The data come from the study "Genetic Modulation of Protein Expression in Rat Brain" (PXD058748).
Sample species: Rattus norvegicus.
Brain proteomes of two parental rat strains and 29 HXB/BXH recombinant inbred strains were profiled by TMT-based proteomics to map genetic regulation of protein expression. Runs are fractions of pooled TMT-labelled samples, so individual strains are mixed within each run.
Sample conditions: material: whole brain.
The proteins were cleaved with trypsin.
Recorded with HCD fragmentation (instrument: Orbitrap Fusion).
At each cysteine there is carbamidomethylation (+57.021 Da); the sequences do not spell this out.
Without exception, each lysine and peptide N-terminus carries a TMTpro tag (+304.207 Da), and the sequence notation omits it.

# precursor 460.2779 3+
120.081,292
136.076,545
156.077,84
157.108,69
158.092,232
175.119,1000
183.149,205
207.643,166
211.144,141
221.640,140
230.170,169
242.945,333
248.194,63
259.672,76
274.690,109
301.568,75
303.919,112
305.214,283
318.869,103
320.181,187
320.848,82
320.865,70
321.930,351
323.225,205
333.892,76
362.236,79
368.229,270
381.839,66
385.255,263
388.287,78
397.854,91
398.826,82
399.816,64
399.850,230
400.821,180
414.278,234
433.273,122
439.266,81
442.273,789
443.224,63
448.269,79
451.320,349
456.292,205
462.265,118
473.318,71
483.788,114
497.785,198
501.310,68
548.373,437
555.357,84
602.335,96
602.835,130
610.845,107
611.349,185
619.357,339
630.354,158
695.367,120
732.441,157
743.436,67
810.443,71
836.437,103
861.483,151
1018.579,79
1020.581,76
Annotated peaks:
| m/z | ion |
|---|---|
| 136.08 | imm Y |
| 157.11 | y1-H2O |
| 158.09 | y1-NH3 |
| 175.12 | y1 |
| 259.67 | b2++ |
| 305.21 | intact tag |
| 362.24 | b1 |
| 368.23 | y3-NH3 |
| 385.26 | y3 |
| 439.27 | y4-NH3 |
| 456.29 | y4 |
| 462.27 | b5++ |
| 497.79 | b6++ |
| 501.31 | b2-NH3 |
| 602.34 | y5-NH3 |
| 619.36 | y5 |
| 630.35 | b3-NH3 |
| 732.44 | y6 |
| 743.44 | b4-NH3 |
| 861.48 | y7 |
Interpretation: GREIYAPIR
Est. probability: 99%
Other candidates: -
Modified residues: only the fixed ones | Elemental formula: C56[13C]7H104N16[15N]2O16 | Mass error: +4.7 ppm | Share of listed intensity explained: 39% | Bond coverage: 7 of 8 | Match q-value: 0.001 | Source protein: Inactive hydroxysteroid dehydrogenase-like protein 1 (Hsdl1, Q4V8B7) | Residues: 129-137 | Species: Rattus norvegicus | Order taken from the database: P7-I8